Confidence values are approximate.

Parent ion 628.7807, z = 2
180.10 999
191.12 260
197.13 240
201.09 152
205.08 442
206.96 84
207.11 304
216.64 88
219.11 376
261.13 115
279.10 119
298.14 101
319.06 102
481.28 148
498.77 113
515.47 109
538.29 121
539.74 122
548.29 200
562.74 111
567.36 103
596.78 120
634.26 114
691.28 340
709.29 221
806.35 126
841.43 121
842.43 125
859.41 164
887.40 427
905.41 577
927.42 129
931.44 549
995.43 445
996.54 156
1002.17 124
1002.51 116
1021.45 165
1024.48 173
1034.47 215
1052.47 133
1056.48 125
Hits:
#1 EAEGQHGPVFAD | 0.99
PTMs: none
Precursor error: -0.1 ppm
Cleavages seen: 6 of 11
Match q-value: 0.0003
From protein: NADH dehydrogenase I, subunit 5 (ndhF, Q8KEB5)
Position in protein: 578-589
Specificity: one end was not made by the enzyme
Order not shown by the fragments: E1-A2, G4-G7, A11-D12
What each peak is: 905.41 b9, 205.08 y2, 887.40 b9-18, 691.28 b7-18, 709.29 b7, 1034.47 b10-18, 1024.48 a10, 201.09 b2, 1052.47 b10, 927.42 y9, 806.35 b8, 1056.48 y10, 634.26 b6-18

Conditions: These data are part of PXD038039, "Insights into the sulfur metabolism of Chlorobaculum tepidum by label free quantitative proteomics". The sample was prepared from Chlorobaculum tepidum TLS. The sample: material: whole cell lysate; time: 40 hours post incubation. Cleavage enzyme: trypsin. MS/MS fragmentation: HCD.